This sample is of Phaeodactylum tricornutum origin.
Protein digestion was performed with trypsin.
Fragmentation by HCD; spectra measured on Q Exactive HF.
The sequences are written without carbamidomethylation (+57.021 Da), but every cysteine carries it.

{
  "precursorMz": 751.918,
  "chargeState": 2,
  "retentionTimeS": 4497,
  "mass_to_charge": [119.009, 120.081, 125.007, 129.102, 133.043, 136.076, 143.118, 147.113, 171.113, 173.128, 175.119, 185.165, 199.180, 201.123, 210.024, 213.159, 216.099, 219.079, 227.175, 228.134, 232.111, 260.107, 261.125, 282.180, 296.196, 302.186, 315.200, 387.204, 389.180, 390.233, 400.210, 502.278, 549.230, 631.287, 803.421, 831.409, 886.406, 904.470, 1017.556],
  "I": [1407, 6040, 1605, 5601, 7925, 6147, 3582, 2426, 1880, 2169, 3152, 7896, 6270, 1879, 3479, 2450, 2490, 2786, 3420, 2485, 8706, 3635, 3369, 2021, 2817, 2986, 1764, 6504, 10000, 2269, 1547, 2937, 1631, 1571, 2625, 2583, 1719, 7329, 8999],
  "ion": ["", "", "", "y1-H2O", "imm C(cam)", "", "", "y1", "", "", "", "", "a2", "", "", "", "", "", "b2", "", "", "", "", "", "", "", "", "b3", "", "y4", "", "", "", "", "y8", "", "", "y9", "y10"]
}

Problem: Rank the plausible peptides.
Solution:
  LLCVLTANDLSGVK: confident

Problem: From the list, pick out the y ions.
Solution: y1, y4, y8, y9 and y10.

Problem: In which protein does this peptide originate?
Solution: CRAL-TRIO domain-containing protein (PTTT1_LOCUS30838, A0A8J9X4X9), residues 204 to 217.

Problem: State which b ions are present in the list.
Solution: b2 and b3.